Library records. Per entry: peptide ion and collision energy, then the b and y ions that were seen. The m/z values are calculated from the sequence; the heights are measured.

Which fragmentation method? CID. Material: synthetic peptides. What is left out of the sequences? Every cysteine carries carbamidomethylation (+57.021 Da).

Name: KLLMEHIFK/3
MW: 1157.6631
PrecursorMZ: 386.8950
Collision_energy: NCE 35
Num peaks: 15
147.113 5 y1
242.186 11 b2
272.666 21 y4(2+)
294.181 16 y2
355.270 11 b3
376.710 21 b6(2+)
402.707 16 y6(2+)
407.265 21 y3
433.252 11 b7(2+)
459.249 68 y7(2+)
506.786 26 b8(2+)
515.791 100 y8(2+)
544.324 11 y4
673.367 11 y5
804.407 21 y6

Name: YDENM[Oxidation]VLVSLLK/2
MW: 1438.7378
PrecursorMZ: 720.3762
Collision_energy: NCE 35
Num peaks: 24
260.197 8 y2
279.098 12 b2
373.281 12 y3
408.140 6 b3
459.788 2 y8(2+)
460.313 100 y4
516.810 3 y9(2+)
522.183 5 b4
559.381 44 y5
581.331 17 y10(2+)
638.844 9 y11(2+)
669.218 12 b5
672.465 55 y6
768.287 10 b6
771.534 35 y7
881.371 14 b7
918.569 18 y8
980.439 31 b8
1032.612 30 y9
1067.471 5 b9
1161.655 21 y10
1180.555 6 b10
1276.682 7 y11
1293.640 10 b11

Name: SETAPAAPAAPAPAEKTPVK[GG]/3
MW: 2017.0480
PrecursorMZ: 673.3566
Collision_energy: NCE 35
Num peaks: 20
217.082 3 b2
261.156 2 y1
318.130 3 b3
389.167 7 b4
457.277 1 y3
492.280 14 y8(2+)
557.257 1 b6
576.325 9 y10(2+)
628.294 8 b7
647.362 1 y12(2+)
695.888 39 y13(2+)
731.407 5 y14(2+)
766.925 2 y15(2+)
815.462 100 y6
850.970 17 y17(2+)
867.421 1 b10
879.457 2 b19(2+)
901.494 42 y18(2+)
983.552 6 y8
1035.510 2 b12

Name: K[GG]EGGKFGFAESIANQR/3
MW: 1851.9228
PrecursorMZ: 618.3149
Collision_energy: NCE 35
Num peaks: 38
244.632 2 y4(2+)
301.174 1 y5(2+)
303.178 7 y2
344.690 3 y6(2+)
372.188 3 b2
381.201 2 b6(2+)
409.711 3 b7(2+)
417.220 40 y3
429.209 2 b3
444.730 5 y8(2+)
483.246 15 b8(2+)
486.231 1 b4
488.258 100 y4
518.265 3 y9(2+)
518.764 28 b9(2+)
546.775 6 y10(2+)
583.285 81 b10(2+)
601.342 44 y5
614.326 1 b5
626.801 5 b11(2+)
683.344 58 b12(2+)
684.357 50 y12(2+)
688.374 49 y6
712.868 2 y13(2+)
718.862 48 b13(2+)
741.378 3 y14(2+)
761.394 9 b6
775.884 10 b14(2+)
805.900 4 y15(2+)
817.416 24 y7
818.416 22 b7
839.913 9 b15(2+)
888.453 11 y8
965.484 9 b8
1035.522 2 y9
1036.521 6 b9
1092.543 1 y10
1165.564 3 b10

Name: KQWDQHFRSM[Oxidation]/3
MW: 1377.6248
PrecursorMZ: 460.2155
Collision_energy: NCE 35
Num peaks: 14
222.124 5 b3(2+)
347.160 14 y5(2+)
409.186 20 y3
411.190 36 y6(2+)
412.196 18 b6(2+)
443.240 7 b3
468.703 5 y7(2+)
556.255 64 y4
558.267 100 b4
561.743 68 y8(2+)
563.781 5 b8(2+)
625.772 34 y9(2+)
686.326 7 b5
693.314 11 y5

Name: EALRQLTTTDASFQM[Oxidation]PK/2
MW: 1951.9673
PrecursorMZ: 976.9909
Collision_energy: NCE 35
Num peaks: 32
391.201 5 y3
470.272 6 b4
519.260 2 y4
598.331 2 b5
644.331 1 b12(2+)
666.328 5 y5
711.415 12 b6
717.865 1 b13(2+)
742.359 1 y13(2+)
753.360 9 y6
781.894 2 b14(2+)
812.462 11 b7
820.409 2 y14(2+)
824.397 67 y7
855.412 9 b15(2+)
876.951 5 y15(2+)
903.938 5 b16(2+)
912.470 26 y16(2+)
913.510 25 b8
939.424 9 y8
1014.558 8 b9
1040.472 6 y9
1129.585 100 b10
1141.519 9 y10
1200.622 16 b11
1242.567 9 y11
1287.654 10 b12
1355.651 4 y12
1434.722 18 b13
1483.710 4 y13
1562.781 24 b14
1709.816 27 b15

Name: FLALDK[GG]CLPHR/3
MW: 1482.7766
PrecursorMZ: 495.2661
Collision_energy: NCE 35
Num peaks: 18
175.119 1 y1
261.160 14 b2
261.661 2 y4(2+)
312.178 1 y2
332.197 8 b3
409.231 14 y3
445.281 3 b4
462.745 12 y6(2+)
481.742 3 b7(2+)
520.259 8 y7(2+)
522.315 1 y4
538.284 2 b8(2+)
560.308 2 b5
576.801 10 y8(2+)
612.319 100 y9(2+)
655.340 1 b10(2+)
668.861 7 y10(2+)
682.345 1 y5

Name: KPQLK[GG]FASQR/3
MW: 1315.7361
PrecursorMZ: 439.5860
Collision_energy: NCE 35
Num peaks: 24
175.119 2 y1
177.610 1 b3(2+)
195.608 2 y3(2+)
226.155 27 b2
231.127 2 y4(2+)
234.152 6 b4(2+)
303.178 10 y2
304.661 14 y5(2+)
354.214 11 b3
355.221 63 b5(2+)
390.210 100 y3
425.730 40 y6(2+)
428.756 74 b6(2+)
461.247 98 y4
464.274 57 b7(2+)
467.298 38 b4
482.272 15 y7(2+)
507.790 5 b8(2+)
546.301 9 y8(2+)
571.819 4 b9(2+)
594.828 38 y9(2+)
608.315 77 y5
709.436 16 b5
856.504 2 b6

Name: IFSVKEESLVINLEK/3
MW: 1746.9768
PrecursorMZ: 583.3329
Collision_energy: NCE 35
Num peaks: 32
261.160 15 b2
276.155 1 y2
308.687 3 y5(2+)
348.192 2 b3
358.221 10 y6(2+)
389.239 2 y3
414.763 3 y7(2+)
417.224 1 b7(2+)
447.260 2 b4
458.279 2 y8(2+)
460.740 3 b8(2+)
503.282 22 y4
517.282 18 b9(2+)
566.816 16 b10(2+)
575.355 1 b5
587.322 2 y10(2+)
616.366 56 y5
623.358 3 b11(2+)
651.369 4 y11(2+)
680.380 2 b12(2+)
700.903 3 y12(2+)
715.435 37 y6
736.922 6 b13(2+)
744.419 100 y13(2+)
801.443 7 b14(2+)
817.954 21 y14(2+)
828.519 3 y7
833.440 2 b7
915.551 1 y8
920.472 8 b8
1033.556 14 b9
1132.625 3 b10

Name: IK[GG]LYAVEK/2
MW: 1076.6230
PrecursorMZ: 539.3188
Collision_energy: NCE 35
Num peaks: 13
276.155 7 y2
356.229 15 b2
375.224 5 y3
446.261 11 y4
469.313 9 b3
482.777 36 y7(2+)
609.324 23 y5
632.377 4 b4
703.414 6 b5
722.408 100 y6
802.482 12 b6
931.525 9 b7
964.546 8 y7

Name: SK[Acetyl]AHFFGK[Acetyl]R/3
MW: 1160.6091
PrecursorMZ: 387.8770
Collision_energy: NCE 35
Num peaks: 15
233.624 3 b4(2+)
258.145 13 b2
275.161 2 y4(2+)
307.158 6 b5(2+)
329.182 2 b3
348.695 12 y5(2+)
380.692 4 b6(2+)
402.246 20 y3
417.224 5 y6(2+)
452.743 100 y7(2+)
466.241 15 b4
537.796 13 y8(2+)
549.314 14 y4
613.309 2 b5
696.383 9 y5

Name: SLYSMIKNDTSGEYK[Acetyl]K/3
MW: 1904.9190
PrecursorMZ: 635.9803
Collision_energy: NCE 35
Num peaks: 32
201.123 6 b2
317.218 1 y2
333.676 1 y5(2+)
364.187 4 b3
377.193 6 y6(2+)
412.223 1 b7(2+)
427.716 3 y7(2+)
451.219 3 b4
480.282 9 y3
485.230 1 y8(2+)
526.758 7 b9(2+)
542.251 3 y9(2+)
577.282 31 b10(2+)
582.259 5 b5
606.299 11 y10(2+)
609.324 10 y4
620.798 18 b11(2+)
649.308 1 b12(2+)
662.841 18 y11(2+)
666.346 24 y5
695.343 5 b6
713.830 10 b13(2+)
728.361 9 y12(2+)
753.378 30 y6
771.877 32 y13(2+)
795.361 5 b14(2+)
823.438 3 b7
853.409 100 y14(2+)
854.425 13 y7
880.414 18 b15(2+)
1052.508 3 b9
1153.556 4 b10